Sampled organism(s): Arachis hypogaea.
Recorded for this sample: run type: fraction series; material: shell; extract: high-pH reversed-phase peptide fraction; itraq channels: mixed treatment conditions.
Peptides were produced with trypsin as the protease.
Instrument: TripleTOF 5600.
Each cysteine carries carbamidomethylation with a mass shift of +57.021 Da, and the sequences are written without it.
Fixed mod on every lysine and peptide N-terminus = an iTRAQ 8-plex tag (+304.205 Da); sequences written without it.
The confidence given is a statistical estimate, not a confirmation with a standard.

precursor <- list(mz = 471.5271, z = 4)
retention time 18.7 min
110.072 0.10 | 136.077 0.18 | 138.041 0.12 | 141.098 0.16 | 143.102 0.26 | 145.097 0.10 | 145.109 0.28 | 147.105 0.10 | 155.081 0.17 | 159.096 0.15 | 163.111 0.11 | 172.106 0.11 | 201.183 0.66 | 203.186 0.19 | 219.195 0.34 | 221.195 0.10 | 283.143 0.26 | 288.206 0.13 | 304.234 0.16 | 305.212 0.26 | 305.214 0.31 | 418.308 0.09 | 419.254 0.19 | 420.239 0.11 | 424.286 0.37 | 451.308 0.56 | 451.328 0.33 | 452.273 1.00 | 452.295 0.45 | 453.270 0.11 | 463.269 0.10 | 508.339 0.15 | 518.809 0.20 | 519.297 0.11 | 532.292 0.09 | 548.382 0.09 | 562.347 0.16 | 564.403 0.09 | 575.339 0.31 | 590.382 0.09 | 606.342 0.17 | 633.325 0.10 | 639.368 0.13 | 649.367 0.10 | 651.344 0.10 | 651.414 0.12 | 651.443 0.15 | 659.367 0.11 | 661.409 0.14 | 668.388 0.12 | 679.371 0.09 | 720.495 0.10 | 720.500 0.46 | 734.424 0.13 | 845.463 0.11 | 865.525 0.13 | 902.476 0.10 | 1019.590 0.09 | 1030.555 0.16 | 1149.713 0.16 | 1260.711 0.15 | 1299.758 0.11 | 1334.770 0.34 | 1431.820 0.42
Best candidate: FPGQLNSDLRK (prob. 0.99)
Elemental formula: C70[13C]14H139N23[15N]2O23
Calculated mass: 1882.0886 Da
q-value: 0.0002
Observed mass: 1882.079 Da
Order taken from the database: N6-D8, L9-K11
Ion assignments:
110.072 0.10 unknown | 136.077 0.18 unknown | 138.041 0.12 unknown | 141.098 0.16 unknown | 143.102 0.26 unknown | 145.097 0.10 unknown | 145.109 0.28 unknown | 147.105 0.10 unknown | 155.081 0.17 unknown | 159.096 0.15 unknown | 163.111 0.11 unknown | 172.106 0.11 unknown | 201.183 0.66 unknown | 203.186 0.19 unknown | 219.195 0.34 unknown | 221.195 0.10 unknown | 283.143 0.26 unknown | 288.206 0.13 unknown | 304.234 0.16 unknown | 305.212 0.26 tag ion | 305.214 0.31 unknown | 418.308 0.09 unknown | 419.254 0.19 unknown | 420.239 0.11 unknown | 424.286 0.37 a1 | 451.308 0.56 unknown | 451.328 0.33 unknown | 452.273 1.00 b1 | 452.295 0.45 unknown | 453.270 0.11 y5-NH3^2 | 463.269 0.10 unknown | 508.339 0.15 unknown | 518.809 0.20 y6^2 | 519.297 0.11 unknown | 532.292 0.09 unknown | 548.382 0.09 unknown | 562.347 0.16 unknown | 564.403 0.09 unknown | 575.339 0.31 y7^2 | 590.382 0.09 y2-NH3 | 606.342 0.17 unknown | 633.325 0.10 unknown | 639.368 0.13 y8^2 | 649.367 0.10 unknown | 651.344 0.10 unknown | 651.414 0.12 unknown | 651.443 0.15 unknown | 659.367 0.11 y9-NH3^2 | 661.409 0.14 unknown | 668.388 0.12 unknown | 679.371 0.09 unknown | 720.495 0.10 unknown | 720.500 0.46 y3 | 734.424 0.13 b4 | 845.463 0.11 unknown | 865.525 0.13 unknown | 902.476 0.10 unknown | 1019.590 0.09 y6-NH3 | 1030.555 0.16 b7-H2O | 1149.713 0.16 unknown | 1260.711 0.15 y8-NH3 | 1299.758 0.11 unknown | 1334.770 0.34 y9 | 1431.820 0.42 y10